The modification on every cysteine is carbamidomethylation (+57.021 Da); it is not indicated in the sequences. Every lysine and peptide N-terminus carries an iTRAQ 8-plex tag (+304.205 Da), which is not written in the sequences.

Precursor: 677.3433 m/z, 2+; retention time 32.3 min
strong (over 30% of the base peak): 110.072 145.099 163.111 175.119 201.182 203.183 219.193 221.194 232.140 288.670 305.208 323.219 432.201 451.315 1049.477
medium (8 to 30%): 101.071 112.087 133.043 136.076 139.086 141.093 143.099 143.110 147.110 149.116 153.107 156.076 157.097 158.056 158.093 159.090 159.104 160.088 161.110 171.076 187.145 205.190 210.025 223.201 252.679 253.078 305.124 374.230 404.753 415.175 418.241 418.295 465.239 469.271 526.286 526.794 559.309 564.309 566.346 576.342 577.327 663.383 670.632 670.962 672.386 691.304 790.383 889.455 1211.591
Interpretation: CVVWTGDGR
Match confidence: 98%
Mods: only the fixed ones | Theoretical neutral mass: 1352.6814 Da | Error: -6.9 ppm | Share of listed intensity explained: 19% | Backbone bonds with an ion: 5 of 8 | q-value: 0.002 | Protein match: Putative transcription elongation regulator (C7M84_004077, A0A423TLG4) | Location: 205-213 | Protein's organism: Penaeus vannamei | Observed mass: 1352.672 Da | Order not shown by the fragments: W4-D7
Labelled peaks:
immonium R-17	112.087
immonium C(cam)	133.043
y1-17	158.093
immonium W	159.090
y1	175.119
y2	232.140
b1	465.239
b2	564.309
b3	663.383
y6	691.304
y7	790.383
y8	889.455

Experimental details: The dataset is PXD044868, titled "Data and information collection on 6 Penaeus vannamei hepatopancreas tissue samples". Sample from Penaeus vannamei. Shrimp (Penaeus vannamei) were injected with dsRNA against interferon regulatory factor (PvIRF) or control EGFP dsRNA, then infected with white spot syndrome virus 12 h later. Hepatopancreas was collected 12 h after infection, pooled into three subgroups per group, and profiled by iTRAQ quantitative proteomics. Cleaved with trypsin. Instrument for these spectra: Q Exactive HF.